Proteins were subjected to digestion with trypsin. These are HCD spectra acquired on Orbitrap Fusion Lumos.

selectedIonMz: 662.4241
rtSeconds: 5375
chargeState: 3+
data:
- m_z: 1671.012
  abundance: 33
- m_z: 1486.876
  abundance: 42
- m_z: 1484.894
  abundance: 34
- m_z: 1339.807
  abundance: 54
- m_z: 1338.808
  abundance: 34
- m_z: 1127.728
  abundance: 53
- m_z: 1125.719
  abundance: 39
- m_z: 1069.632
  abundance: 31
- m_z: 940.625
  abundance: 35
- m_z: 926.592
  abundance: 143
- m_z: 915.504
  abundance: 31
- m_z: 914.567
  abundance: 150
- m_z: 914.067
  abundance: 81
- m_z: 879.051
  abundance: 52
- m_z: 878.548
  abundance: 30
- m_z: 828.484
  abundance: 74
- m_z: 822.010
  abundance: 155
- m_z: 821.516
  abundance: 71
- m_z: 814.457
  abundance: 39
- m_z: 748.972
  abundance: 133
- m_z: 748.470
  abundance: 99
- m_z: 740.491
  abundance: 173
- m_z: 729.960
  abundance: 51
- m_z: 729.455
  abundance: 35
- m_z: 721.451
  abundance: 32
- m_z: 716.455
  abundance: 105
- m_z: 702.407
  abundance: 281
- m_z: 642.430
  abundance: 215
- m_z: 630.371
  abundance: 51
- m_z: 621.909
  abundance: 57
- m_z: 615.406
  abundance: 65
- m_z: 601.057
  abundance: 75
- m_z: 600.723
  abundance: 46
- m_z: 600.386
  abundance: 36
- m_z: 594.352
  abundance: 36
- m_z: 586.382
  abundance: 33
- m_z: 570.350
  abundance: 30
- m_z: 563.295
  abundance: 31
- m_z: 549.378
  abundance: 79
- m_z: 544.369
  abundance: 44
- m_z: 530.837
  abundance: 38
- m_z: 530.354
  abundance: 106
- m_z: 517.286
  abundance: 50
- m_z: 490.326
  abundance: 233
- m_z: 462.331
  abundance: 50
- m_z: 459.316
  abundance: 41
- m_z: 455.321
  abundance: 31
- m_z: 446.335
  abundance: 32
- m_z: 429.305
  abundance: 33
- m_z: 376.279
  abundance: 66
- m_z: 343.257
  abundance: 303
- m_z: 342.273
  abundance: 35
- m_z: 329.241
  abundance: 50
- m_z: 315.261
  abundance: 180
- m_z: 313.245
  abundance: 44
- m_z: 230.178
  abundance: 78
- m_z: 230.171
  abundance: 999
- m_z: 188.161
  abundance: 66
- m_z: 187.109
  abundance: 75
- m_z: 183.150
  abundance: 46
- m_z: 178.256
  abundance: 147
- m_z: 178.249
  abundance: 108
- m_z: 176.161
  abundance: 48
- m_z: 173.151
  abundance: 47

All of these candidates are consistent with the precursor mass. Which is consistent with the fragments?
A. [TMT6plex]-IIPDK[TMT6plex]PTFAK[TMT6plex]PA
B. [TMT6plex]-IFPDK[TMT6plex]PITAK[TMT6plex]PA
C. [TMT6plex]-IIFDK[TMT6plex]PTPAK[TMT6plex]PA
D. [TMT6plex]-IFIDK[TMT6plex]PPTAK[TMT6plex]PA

Answer B: [TMT6plex]-IFPDK[TMT6plex]PITAK[TMT6plex]PA.

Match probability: 99%
Fragment ions: y2 187.109 | intact tag 230.171 | a1 315.261 | b1 343.257 | a2 462.331 | b2 490.326 | int TAK[TMT6plex] 530.354 | y3 544.369 | b6-NH3^2 570.350 | y4 615.406 | y8^2 642.430 | b4 702.407 | y5 716.455 | b9^2 721.451 | int PITAK[TMT6plex] 740.491 | y10^2 748.470 | y10^2 M+1 748.972 | y11^2 822.010 | y7 926.592